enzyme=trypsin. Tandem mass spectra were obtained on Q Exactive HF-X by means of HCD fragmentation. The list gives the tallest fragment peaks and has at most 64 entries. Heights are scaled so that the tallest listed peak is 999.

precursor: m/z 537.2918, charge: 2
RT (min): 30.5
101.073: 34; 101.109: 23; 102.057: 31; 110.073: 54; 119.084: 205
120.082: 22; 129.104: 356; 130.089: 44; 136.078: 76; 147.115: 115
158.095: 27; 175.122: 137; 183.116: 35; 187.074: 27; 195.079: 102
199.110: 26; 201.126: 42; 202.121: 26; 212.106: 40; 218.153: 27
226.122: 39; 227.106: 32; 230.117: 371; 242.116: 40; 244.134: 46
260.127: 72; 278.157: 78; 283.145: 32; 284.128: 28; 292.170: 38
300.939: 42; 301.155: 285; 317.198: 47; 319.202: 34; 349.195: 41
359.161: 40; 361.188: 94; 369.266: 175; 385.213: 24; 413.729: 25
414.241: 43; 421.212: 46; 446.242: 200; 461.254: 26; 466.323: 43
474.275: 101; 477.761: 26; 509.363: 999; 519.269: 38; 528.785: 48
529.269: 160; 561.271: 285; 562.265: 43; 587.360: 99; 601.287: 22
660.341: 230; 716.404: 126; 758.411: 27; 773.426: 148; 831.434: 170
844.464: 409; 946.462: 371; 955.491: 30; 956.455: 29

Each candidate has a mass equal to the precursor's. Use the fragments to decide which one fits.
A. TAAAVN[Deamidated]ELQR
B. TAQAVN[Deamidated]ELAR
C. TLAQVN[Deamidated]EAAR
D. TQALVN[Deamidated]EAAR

Best fit: D
Matched b and y ions stand at 5 for A, 3 for B, 6 for C and 10 for D.

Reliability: firm
Peak annotations:
imm. Q: 101.07
imm. E: 102.06
y1-NH3: 158.10
y1: 175.12
a2: 202.12
b2-H2O: 212.11
b2: 230.12
b3-H2O: 283.15
b3-NH3: 284.13
b3: 301.16
y3: 317.20
y8-H2O(2+): 413.73
b4: 414.24
y4: 446.24
y9-H2O(2+): 477.76
y5: 561.27
y6: 660.34
y7: 773.43
y8: 844.46
y9-NH3: 955.49